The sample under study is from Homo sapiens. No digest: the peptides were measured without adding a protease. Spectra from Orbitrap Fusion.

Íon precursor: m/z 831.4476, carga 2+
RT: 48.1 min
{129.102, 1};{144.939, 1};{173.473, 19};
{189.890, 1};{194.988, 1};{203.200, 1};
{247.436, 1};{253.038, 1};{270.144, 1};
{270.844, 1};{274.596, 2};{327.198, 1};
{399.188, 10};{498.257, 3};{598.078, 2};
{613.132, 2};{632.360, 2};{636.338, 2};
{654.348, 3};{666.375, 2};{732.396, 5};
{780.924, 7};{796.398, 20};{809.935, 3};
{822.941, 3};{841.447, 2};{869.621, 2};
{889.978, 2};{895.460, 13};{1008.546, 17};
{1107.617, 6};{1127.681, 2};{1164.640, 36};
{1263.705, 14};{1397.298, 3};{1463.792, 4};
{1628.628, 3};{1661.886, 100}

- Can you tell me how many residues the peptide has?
  16 residues.

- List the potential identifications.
  TPAEVGVLVGKDRSSF (99%)

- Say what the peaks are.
  m/z 796.398: y7
m/z 895.460: y8 +V
m/z 1008.546: y9 +L
m/z 1107.617: y10 +V
m/z 1164.640: y11 +G
m/z 1263.705: y12 +V
m/z 632.360: y12^2
m/z 1463.792: y14 +AE
m/z 732.396: y14^2
m/z 780.924: y15^2 +P
m/z 270.144: b3 +TPA
m/z 399.188: b4 +E
m/z 498.257: b5 +V
m/z 654.348: b7 +GV
m/z 636.338: b7-18
m/z 822.941: parent-17^2
m/z 1661.886: parent

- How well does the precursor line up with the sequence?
  The calculated m/z is 831.4465, so the error is +1.3 ppm.

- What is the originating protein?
  Profilin-1 (PFN1, P07737), residues 44 to 59.

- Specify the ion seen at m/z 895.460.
  Identity of m/z 895.460: y8 - the last 8 residues (VGKDRSSF), charge 1+.

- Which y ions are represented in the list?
  y7, y8, y9, y10, y11, y12, y14 and y15.